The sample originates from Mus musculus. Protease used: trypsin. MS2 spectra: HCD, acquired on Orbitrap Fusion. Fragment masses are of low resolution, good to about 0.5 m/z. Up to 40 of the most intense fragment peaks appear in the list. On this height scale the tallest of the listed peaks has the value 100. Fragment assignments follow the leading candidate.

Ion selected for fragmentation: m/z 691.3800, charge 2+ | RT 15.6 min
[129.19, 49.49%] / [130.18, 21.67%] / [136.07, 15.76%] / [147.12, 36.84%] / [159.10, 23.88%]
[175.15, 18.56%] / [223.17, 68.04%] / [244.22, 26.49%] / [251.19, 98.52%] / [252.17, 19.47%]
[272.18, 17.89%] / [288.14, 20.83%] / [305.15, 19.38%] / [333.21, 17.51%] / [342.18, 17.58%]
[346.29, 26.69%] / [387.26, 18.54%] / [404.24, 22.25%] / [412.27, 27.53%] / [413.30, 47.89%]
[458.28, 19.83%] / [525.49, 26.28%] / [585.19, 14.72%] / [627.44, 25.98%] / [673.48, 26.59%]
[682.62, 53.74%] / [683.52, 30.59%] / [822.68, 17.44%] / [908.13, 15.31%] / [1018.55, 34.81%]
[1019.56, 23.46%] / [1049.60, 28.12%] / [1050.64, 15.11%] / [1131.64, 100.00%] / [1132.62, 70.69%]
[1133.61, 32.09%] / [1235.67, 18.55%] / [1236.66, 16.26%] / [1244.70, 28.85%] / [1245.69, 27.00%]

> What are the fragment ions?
[(129.19, "y1-H2O"), (147.12, "y1"), (159.10, "imm. W"), (223.17, "a2"), (251.19, "b2"), (333.21, "y2"), (346.29, "b3-H2O"), (387.26, "y3-NH3"), (404.24, "y3"), (525.49, "b9^2+"), (682.62, "p-H2O^2+"), (1018.55, "y8"), (1019.56, "y8 13C"), (1049.60, "b9"), (1050.64, "b9 13C"), (1131.64, "y9"), (1132.62, "y9 13C"), (1235.67, "b10"), (1236.66, "b10 13C"), (1244.70, "y10"), (1245.69, "y10 13C")]

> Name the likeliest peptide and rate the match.
HLITVREEAWK (0.99)

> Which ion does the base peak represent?
You are looking at y9 at m/z 1131.64, which corresponds to the last 9 residues (ITVREEAWK), charge 1+.

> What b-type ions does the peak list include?
b2, b9 and b10.

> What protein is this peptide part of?
Supervillin (Svil, Q8K4L3), residues 1145 to 1155.

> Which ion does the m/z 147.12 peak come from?
The peak at m/z 147.12 is the ion y1, which here means the last residue (K), charge 1+.